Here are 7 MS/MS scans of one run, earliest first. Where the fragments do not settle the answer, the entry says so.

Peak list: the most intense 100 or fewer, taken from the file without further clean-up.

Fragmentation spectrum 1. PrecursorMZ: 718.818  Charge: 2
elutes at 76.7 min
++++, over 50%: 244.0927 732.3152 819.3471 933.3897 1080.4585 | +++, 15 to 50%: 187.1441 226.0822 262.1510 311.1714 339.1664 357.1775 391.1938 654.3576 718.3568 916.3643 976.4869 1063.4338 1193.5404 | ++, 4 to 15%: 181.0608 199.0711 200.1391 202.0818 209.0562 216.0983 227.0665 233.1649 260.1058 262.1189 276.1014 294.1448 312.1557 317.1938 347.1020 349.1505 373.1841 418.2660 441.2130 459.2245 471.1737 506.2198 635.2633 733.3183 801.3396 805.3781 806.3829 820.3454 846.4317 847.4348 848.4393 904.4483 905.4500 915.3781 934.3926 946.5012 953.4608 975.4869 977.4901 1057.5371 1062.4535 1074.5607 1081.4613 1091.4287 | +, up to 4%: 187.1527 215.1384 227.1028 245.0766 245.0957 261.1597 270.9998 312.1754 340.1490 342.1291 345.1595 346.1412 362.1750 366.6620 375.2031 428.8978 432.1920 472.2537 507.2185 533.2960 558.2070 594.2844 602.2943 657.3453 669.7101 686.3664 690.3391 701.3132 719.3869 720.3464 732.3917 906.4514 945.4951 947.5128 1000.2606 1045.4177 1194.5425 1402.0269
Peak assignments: 262.15: y(2), 391.19: y(3), 506.22: y(4), 635.26: y(5), 732.32: y(6), 366.66: y(6) 2+, 819.35: y(7), 933.39: y(8), 1080.46: y(9), 1193.54: y(10), 244.09: b(2), 357.18: b(3), 373.18: y(3)-H2O, 801.34: y(7)-H2O, 915.38: y(8)-H2O, 916.36: y(8)-NH3, 1062.45: y(9)-H2O, 1063.43: y(9)-NH3, 226.08: b(2)-H2O, 227.07: b(2)-NH3, 339.17: b(3)-H2O, 340.15: b(3)-NH3, 216.10: a(2), 202.08: internal-NS, 227.10: internal-PE, 233.16: internal-LF-CO, 245.08: internal-ED, 261.16: internal-LF, 262.12: internal-FN, 342.13: internal-PED, 349.15: internal-FNS, 375.20: internal-NLF, 471.17: internal-PEDE, 558.21: internal-PEDES, 245.10: b(2) iso1, 507.22: y(4) iso1, 733.32: y(6) iso1, 820.35: y(7) iso1, 934.39: y(8) iso1, 1081.46: y(9) iso1, 1194.54: y(10) iso1
Best hit: ENLFNSPEDESR, 0.99
Modified residues: none
Explained intensity: 68%
Protein match: YecA family protein (CT1066, Q8KDI4)
Protein's organism: Chlorobaculum tepidum
Likely interfering peptide: TLM(+15.99)QVNQADSALK (2+, m/z 717.87): 215.14: b(2), 362.18: b(3), 418.27: y(4), 533.30: y(5), 732.39: y(7), 846.43: y(8), 945.50: y(9)

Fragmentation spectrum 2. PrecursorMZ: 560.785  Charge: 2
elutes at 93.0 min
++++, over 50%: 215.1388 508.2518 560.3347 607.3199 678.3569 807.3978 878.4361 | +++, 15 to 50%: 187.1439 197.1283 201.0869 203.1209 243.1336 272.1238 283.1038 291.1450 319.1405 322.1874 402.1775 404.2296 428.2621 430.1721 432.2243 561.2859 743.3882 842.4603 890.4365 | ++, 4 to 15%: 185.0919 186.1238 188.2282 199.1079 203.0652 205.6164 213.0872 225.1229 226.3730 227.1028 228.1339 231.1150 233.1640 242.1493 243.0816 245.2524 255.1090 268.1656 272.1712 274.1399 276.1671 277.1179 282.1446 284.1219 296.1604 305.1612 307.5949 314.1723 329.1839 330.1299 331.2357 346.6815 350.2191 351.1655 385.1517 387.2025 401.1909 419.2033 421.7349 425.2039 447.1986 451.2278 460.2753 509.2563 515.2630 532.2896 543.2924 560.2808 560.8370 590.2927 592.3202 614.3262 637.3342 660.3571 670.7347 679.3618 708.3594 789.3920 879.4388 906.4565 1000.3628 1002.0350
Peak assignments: 322.19: y(2), 451.23: y(3), 508.25: y(4), 607.32: y(5), 678.36: y(6), 807.40: y(7), 878.44: y(8), 243.13: b(2), 314.17: b(3), 305.16: y(2)-NH3, 590.29: y(5)-NH3, 789.39: y(7)-H2O, 225.12: b(2)-H2O, 296.16: b(3)-H2O, 425.20: b(4)-H2O, 215.14: a(2), 201.09: internal-AE, 228.13: internal-AVG, 272.12: internal-AEA, 277.12: internal-EF, 509.26: y(4) iso1, 679.36: y(6) iso1, 879.44: y(8) iso1
Best hit: ELAEAVGEFR, 0.99
Modified residues: none
Explained intensity: 47%
Protein match: RNA 2',3'-cyclic phosphodiesterase (CT0595, Q8KET7)
Protein's organism: Chlorobaculum tepidum

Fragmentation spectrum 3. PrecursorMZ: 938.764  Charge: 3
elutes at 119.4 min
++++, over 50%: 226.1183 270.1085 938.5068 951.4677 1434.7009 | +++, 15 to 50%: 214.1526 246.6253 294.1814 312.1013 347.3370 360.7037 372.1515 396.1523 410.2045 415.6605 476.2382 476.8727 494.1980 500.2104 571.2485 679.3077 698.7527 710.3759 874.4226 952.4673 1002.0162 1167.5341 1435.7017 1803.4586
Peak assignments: 294.18: y(2), 951.47: y(8), 476.24: y(8) 2+, 1167.53: y(10), 1434.70: y(13), 372.15: b(3), 500.21: b(4), 571.25: b(5), 270.11: internal-PDG, 410.20: internal-PSPQ, 952.47: y(8) iso1, 1435.70: y(13) iso1
Best hit: NEQQAPSPQPDGMPAVDTPQGNNFFK, 0.90
Modified residues: none
Explained intensity: 50%
Protein match: histidine kinase (CT0531, Q8KF01)
Protein's organism: Chlorobaculum tepidum

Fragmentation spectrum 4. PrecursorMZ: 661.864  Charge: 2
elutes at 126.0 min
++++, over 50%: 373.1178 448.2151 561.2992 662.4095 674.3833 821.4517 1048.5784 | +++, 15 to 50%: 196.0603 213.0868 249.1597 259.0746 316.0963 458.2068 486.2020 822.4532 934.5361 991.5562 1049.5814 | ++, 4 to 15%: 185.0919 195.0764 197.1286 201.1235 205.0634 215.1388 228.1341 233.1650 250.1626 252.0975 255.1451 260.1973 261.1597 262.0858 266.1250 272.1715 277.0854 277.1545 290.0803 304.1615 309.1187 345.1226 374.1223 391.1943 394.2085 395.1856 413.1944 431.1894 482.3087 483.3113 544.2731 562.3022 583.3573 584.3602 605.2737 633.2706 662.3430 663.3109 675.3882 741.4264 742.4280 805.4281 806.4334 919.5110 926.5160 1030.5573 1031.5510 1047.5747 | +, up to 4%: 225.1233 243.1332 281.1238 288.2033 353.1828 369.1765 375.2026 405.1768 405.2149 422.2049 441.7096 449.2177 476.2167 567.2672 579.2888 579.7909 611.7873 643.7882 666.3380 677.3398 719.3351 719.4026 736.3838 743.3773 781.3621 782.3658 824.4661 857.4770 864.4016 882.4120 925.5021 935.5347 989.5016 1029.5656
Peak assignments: 260.20: y(2), 805.43: y(7), 277.15: b(2), 405.21: b(3), 394.21: y(7)-H2O 2+, 1029.57: y(9)-NH3, 249.16: a(2), 250.16: a(2) iso1
Best hit: YLQLSTIDELK, 0.90
Modified residues: none
Explained intensity: 4%
Protein match: Transketolase, N-terminal subunit (CT0963, Q8KDT1)
Protein's organism: Chlorobaculum tepidum
Likely interfering peptide: EM(+15.99)GGLFILGSER (2+, m/z 662.83): 277.09: b(2), 304.16: y(2), 391.19: y(3), 448.22: y(4), 561.30: y(5), 674.38: y(6), 821.45: y(7), 934.54: y(8), 991.56: y(9), 1048.58: y(10)

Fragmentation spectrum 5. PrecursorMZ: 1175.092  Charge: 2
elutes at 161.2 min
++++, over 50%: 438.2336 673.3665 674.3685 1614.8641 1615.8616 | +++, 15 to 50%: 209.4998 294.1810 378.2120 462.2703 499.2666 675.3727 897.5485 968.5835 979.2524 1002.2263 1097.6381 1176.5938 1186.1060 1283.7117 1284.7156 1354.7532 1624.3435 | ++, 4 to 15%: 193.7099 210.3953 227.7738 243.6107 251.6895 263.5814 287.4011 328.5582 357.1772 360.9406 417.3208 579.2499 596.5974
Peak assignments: 294.18: y(2), 462.27: y(4), 673.37: y(7), 674.37: y(7) iso1, 675.37: y(7) iso2
Best hit: LQMENEYTVVNEIIPGGPAFK, 0.60

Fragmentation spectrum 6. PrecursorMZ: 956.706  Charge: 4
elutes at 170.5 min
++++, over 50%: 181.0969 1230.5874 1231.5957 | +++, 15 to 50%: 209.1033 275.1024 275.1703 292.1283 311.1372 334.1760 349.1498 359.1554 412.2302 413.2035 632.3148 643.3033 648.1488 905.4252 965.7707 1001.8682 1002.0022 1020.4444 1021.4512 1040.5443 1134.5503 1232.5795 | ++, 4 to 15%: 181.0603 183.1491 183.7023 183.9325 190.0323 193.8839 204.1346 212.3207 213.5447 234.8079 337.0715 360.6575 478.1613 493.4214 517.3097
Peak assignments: 204.13: y(2), 275.17: y(3), 412.23: y(4), 632.31: y(6), 905.43: y(8), 1020.44: y(9), 1230.59: y(11), 292.13: b(2), 275.10: b(2)-NH3, 334.18: internal-GYL, 349.15: internal-QGY, 359.16: internal-QTE, 413.20: internal-PLDS, 1231.60: y(11) iso1
Best hit: YQTEQGYLYFVIDKDGNIGQNFPLDSWGYHAGK, 0.90
Modified residues: none
Explained intensity: 52%
Protein match: N-acetylmuramoyl-L-alanine amidase (CT1225, Q8KD30)
Protein's organism: Chlorobaculum tepidum

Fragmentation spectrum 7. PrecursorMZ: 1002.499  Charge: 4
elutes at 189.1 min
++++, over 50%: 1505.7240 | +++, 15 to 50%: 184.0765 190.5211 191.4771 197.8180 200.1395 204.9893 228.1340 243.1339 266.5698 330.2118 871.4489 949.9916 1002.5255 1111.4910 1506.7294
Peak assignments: 1505.72: y(12), 228.13: b(2), 871.45: b(8), 200.14: a(2), 243.13: internal-EI, 1506.73: y(12) iso1
Best hit: NITNVSEIAQELEIILTAEEYQPEYDQQLEEARK, 0.60

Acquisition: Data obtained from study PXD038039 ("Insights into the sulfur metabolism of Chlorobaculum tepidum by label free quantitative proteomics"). Organism of origin: Chlorobaculum tepidum TLS. Label-free proteomics of the green sulfur bacterium Chlorobaculum tepidum at different metabolic states: sulfur production (10 h), start (20 h) and end (40 h) of sulfur consumption after incubation. Whole cell lysates and purified extracellular sulfur globules were analysed. Sample conditions: material: whole cell lysate; time: 40 hours post incubation. Digestion: trypsin. Fragmentation mode: HCD.